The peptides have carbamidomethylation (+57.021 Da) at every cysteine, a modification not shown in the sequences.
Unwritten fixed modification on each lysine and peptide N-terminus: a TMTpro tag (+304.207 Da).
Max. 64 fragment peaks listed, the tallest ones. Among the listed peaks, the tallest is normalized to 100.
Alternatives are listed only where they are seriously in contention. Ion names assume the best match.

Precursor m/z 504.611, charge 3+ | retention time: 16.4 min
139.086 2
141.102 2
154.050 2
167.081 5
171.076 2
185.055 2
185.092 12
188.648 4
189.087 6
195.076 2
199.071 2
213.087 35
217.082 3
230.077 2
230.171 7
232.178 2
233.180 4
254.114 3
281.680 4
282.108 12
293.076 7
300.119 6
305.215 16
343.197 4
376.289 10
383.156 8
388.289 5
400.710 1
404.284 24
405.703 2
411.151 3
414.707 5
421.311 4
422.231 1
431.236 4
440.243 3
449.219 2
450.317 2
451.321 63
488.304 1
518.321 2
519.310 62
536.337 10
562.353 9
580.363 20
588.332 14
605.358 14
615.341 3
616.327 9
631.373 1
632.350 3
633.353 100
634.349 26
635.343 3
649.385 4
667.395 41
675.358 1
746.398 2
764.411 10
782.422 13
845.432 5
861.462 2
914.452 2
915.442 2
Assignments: 185.092 is int. PD-CO | 189.087 is int. SE-CO | 199.071 is int. SE-H2O | 213.087 is int. PD | 217.082 is int. SE | 230.077 is int. DN | 281.680 is y(2)-H2O^2 | 282.108 is int. PDS-H2O | 300.119 is int. PDS | 305.215 is tag ion | 376.289 is a(1) | 404.284 is b(1) | 431.236 is y(5)-H2O^2 | 440.243 is y(5)^2 | 451.321 is y(1) | 519.310 is b(2) | 562.353 is y(2)-H2O | 580.363 is y(2) | 605.358 is a(3) | 615.341 is b(3)-H2O | 616.327 is b(3)-NH3 | 633.353 is b(3) | 649.385 is y(3)-H2O | 667.395 is y(3) | 764.411 is y(4)-H2O | 782.422 is y(4) | 845.432 is b(5) | 861.462 is y(5)-H2O | 914.452 is b(6)-H2O | 915.442 is b(6)-NH3
Top candidate: VDNPDSEK
How sure: 0.99
Mods: only the fixed ones; Calculated mass: 1510.8124 Da; Explained intensity: 77%; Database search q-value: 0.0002; Protein match: Nucleoporin p54 (NUP54, Q7Z3B4); Position in protein: 314-321; Observed mass: 1510.811 Da; Order taken from the database: none

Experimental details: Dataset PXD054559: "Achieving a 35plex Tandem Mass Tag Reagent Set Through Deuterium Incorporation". Sample source (organism): Homo sapiens. The sample: material: cells. Protease for the digest: trypsin. Fragmentation by HCD.